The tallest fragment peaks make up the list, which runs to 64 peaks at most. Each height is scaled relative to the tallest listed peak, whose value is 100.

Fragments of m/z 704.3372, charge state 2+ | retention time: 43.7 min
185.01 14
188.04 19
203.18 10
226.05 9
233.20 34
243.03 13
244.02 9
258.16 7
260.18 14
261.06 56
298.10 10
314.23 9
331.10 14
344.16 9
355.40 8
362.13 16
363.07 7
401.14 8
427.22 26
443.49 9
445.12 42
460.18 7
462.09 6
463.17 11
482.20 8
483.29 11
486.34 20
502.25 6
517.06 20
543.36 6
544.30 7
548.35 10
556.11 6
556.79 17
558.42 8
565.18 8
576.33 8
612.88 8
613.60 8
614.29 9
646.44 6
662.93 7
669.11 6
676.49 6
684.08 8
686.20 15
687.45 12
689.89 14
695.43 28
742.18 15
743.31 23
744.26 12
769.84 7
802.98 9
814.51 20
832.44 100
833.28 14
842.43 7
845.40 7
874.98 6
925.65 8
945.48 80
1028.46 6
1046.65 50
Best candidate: METTIEGEGEALK [99%]
Modified residues: none; Formula: C58H98N14O24S; Calculated mass: 1406.6599 Da; Explained intensity: 53%; Backbone bonds with an ion: 8 of 12; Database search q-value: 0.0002; Protein: Cordon-bleu protein-like 1 (Cobll1, Q3UMF0); Protein positions: 622-634; Observed mass: 1406.660 Da; Order not shown by the fragments: M1-E2, E6-G7, E8-G9, L12-K13
Fragment matches:
a2	233.20
b2-H2O	243.03
y2	260.18
b2	261.06
y3-NH3	314.23
y3	331.10
b3-H2O	344.16
b3	362.13
b4-H2O	445.12
y4	460.18
b4	463.17
a5	548.35
b5	576.33
y6	646.44
parent-H2O²⁺	695.43
y8	832.44
y8 13C	833.28
y9	945.48
y10-H2O	1028.46
y10	1046.65

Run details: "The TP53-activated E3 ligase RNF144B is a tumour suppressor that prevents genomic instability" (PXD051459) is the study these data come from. Species of origin: Mus musculus. Cleaved with trypsin. Run on Orbitrap Eclipse, fragmented with HCD. The fragment scans are low resolution (about ±0.5 m/z).